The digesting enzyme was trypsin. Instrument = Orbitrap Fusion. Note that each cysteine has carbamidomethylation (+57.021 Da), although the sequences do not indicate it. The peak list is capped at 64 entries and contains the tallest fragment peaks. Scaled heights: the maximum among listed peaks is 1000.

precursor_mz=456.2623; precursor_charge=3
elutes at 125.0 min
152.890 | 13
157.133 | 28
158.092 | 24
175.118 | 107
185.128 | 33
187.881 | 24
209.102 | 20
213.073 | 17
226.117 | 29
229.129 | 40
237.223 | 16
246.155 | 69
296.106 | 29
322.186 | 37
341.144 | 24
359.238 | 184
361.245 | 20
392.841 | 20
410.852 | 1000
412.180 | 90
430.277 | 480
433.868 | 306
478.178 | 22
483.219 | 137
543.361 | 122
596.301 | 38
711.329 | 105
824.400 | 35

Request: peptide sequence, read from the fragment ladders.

The precursor at m/z 456.2623, charge 3+, has a neutral mass of 1365.765 Da.

The y ladder begins at 19.018 (water plus a proton) and is read from the C-terminus:
y1 175.118: +156.100 = R
y2 246.155: +71.037 = A
y3 359.238: +113.083 = L/I
y4 430.277: +71.039 = A
y5 543.361: +113.084 = L/I
Taking the last y ion from MH+ leaves 823.41 = residues not identified by this step

In the b series, reading runs from the N-terminus and begins at a proton (1.007):
b? 341.144: +340.137 = residues not identified by this step
b? 412.180: +71.036 = A
b? 483.219: +71.039 = A
b? 596.301: +113.082 = L/I
b? 711.329: +115.028 = D

Joining the ladders at b 711.329 and y 543.361: 113.09 = L/I

Result: (340.137 Da)AALDLLALAR, incomplete where a mass is shown. Mass does not tell L from I, so L stands for either.

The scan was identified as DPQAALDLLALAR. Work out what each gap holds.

DPQ accounts for the 340.137 gap (calc. 340.138).
Calculated mass 1365.762 Da; observed 1365.765 Da.

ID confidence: high
Other candidates: DPQAALDILALAR (very low)
Assigned peaks, assuming the first:
* 157.13 = internal AL-CO
* 158.09 = y1-NH3
* 175.12 = y1
* 185.13 = internal AL
* 226.12 = internal PQ
* 229.13 = y2-NH3
* 246.16 = y2
* 341.14 = b3
* 359.24 = y3
* 412.18 = b4
* 430.28 = y4
* 483.22 = b5
* 543.36 = y5
* 596.30 = b6
* 711.33 = b7